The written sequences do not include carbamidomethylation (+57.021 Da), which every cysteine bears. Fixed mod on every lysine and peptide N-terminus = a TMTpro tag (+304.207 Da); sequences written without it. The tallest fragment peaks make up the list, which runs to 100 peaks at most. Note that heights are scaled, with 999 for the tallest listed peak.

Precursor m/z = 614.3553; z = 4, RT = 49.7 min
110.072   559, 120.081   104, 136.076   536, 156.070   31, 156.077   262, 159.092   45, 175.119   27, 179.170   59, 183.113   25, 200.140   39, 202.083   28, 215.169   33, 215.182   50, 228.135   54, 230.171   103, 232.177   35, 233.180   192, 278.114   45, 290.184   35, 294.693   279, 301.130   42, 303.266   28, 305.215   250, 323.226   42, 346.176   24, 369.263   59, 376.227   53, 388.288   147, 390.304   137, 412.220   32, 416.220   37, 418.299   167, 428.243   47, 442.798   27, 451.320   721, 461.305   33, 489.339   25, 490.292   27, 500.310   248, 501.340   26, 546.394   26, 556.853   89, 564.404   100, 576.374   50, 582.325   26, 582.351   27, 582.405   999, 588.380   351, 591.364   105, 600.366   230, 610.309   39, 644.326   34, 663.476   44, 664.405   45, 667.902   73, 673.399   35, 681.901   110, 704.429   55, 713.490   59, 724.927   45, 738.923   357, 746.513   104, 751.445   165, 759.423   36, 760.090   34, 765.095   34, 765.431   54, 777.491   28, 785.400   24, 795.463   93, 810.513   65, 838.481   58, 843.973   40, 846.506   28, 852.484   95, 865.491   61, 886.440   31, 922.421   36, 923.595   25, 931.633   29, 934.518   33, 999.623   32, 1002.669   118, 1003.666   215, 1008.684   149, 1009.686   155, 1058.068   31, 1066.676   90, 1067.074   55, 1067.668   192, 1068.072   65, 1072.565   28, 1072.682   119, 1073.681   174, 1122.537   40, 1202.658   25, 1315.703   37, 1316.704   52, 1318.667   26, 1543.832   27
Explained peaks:
- 451.320: y1
- 588.380: y2
- 294.693: y2++
- 751.445: y3
- 376.227: y3++
- 865.491: y4
- 369.263: b1++
- 442.798: b2++
- 999.623: b3
- 500.310: b3++
- 556.853: b4++
- 600.366: b5++
- 681.901: b6++
- 738.923: b7++
- 795.463: b8++
- 852.484: b9++
- 591.364: b5-H2O++
- 843.973: b9-NH3++
- 200.140: NL-CO internal
- 228.135: NL internal
- 278.114: YN internal
- 301.130: YH internal
- 110.072: immonium H
- 120.081: immonium F
- 136.076: immonium Y
- 305.215: intact tag
Best hit: KFDLSYNLNYHK [confident, 99%]
Mods: only the fixed ones | Calculated monoisotopic mass: 2453.3889 Da | Mass error: +1.3 ppm | Explained intensity: 46% | Bond coverage: 11 of 11 | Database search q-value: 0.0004 | From protein: Mitofusin-1 (MFN1, Q8IWA4) | Position in protein: 500-511

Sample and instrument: The sample comes from Homo sapiens. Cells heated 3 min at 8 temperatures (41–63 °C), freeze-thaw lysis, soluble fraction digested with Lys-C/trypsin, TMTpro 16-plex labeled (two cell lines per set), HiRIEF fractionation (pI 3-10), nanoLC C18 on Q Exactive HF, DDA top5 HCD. The sample: material: cells; health: childhood B cell precursor acute lymphoblastic leukemia; extract: soluble protein after heat treatment; fraction: 55. Protease: trypsin. Which instrument and fragmentation? Q Exactive HF and HCD.